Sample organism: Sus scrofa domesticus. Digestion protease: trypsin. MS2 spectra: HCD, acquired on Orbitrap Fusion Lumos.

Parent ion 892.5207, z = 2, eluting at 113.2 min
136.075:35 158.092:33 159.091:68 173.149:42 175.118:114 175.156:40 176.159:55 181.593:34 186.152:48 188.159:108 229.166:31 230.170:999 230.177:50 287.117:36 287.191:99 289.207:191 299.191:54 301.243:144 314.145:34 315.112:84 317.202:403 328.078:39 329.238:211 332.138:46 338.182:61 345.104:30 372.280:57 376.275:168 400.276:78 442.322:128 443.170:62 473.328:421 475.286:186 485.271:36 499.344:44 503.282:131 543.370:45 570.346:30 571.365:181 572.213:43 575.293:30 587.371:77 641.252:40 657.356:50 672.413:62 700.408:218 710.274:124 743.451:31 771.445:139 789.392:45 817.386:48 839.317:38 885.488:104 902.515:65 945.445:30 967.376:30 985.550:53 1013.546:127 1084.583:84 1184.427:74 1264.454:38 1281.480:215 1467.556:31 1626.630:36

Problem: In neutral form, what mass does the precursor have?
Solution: By the relation M = (m/z − 1.00728) × 2, M is 1783.027 Da.

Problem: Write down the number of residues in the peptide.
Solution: Residues: 12.

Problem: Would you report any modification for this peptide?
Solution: Yes. The peptide carries the following: a TMT 6/10/11-plex tag on the N-terminus and a TMT 6/10/11-plex tag on K12.

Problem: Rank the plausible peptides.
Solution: (+229.16)-VLEEANQAINPK(+229.16)
Confidence in the match: very strong, 99%

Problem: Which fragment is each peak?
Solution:
| m/z | ion |
|---|---|
| 230.170 | tag ion |
| 301.243 | a(1) |
| 314.145 | int. ANQ |
| 329.238 | b(1) |
| 376.275 | y(1) |
| 442.322 | b(2) |
| 473.328 | y(2) |
| 543.370 | a(3) |
| 570.346 | y(3)-NH3 |
| 571.365 | b(3) |
| 587.371 | y(3) |
| 672.413 | a(4) |
| 700.408 | b(4) |
| 743.451 | a(5) |
| 771.445 | b(5) |
| 885.488 | b(6) |
| 985.550 | a(7) |
| 1013.546 | b(7) |
| 1084.583 | b(8) |

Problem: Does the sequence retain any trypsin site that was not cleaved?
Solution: No, none.

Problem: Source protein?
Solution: RNA helicase (DDX17, A0A8D0V9F7), residues 536 to 547 (other genes whose proteins hold it: 3).